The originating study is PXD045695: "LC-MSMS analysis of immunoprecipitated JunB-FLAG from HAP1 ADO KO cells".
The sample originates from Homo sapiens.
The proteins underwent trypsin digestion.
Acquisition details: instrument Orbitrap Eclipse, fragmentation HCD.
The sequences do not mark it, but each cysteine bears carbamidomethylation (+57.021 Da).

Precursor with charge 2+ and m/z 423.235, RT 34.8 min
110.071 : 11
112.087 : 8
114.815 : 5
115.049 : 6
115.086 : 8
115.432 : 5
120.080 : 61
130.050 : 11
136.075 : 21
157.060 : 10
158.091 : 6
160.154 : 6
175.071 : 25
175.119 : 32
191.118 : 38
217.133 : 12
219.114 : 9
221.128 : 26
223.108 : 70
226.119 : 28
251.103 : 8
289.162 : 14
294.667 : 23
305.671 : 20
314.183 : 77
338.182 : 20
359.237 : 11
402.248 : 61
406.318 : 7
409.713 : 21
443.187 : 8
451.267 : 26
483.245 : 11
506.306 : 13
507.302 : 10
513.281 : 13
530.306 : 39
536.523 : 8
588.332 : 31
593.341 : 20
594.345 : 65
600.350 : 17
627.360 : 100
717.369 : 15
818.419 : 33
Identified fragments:
y1	175.12
y3	289.16
y4	402.25
y5	530.31
y6	627.36
y6^2	314.18
b2	219.11
y1-17	158.09
y5-17	513.28
y6-17^2	305.67
a2	191.12
int. GG	115.05
int. PQ	226.12
immonium R-17	112.09
immonium F	120.08
Top hit: AFPQLGGR, confident, 99%
Cleavages seen: 5 of 7 | Species: Homo sapiens | Observed mass: 844.455 Da